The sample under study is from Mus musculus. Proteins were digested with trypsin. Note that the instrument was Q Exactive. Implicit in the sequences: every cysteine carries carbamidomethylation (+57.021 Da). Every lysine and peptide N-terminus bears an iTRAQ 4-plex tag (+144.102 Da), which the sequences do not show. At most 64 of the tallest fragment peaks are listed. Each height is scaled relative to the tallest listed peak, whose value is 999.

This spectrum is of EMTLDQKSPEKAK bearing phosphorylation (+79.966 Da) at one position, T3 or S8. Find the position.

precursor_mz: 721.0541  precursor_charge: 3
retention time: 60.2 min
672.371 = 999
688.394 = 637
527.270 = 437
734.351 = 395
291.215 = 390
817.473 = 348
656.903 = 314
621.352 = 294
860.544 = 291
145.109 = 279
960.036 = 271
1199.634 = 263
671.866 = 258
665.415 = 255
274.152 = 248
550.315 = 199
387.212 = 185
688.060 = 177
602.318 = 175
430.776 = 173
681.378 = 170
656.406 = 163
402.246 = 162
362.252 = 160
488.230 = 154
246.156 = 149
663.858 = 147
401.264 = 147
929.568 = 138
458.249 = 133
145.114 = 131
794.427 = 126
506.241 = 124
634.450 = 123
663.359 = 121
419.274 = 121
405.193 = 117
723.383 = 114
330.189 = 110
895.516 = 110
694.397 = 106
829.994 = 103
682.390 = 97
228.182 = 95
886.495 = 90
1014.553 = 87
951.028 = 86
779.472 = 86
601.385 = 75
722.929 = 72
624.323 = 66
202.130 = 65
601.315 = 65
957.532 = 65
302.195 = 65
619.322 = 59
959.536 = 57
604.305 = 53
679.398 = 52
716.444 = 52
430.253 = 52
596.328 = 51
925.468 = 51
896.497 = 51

The position is S8, as in EMTLDQKS[+79.9663]PEKAK. Placement on S8 fits b3 at 506.241, b4 at 619.322 and b5 at 734.351; placement on T3 does not.

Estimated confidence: 0.99
Labelled peaks: 291.215 is y1, 362.252 is y2, 634.450 is y3, 860.544 is y5, 430.776 is y5^2+, 274.152 is b1, 405.193 is b2, 506.241 is b3, 619.322 is b4, 734.351 is b5, 929.568 is y6-98, 601.385 is y7-98^2+, 665.415 is y8-98^2+, 722.929 is y9-98^2+, 779.472 is y10-98^2+, 829.994 is y11-98^2+, 895.516 is y12-98^2+, 488.230 is b3-18, 601.315 is b4-18, 602.318 is b8-98^2+, 246.156 is a1, 688.394 is precursor-98^3+, 145.109 is intact tag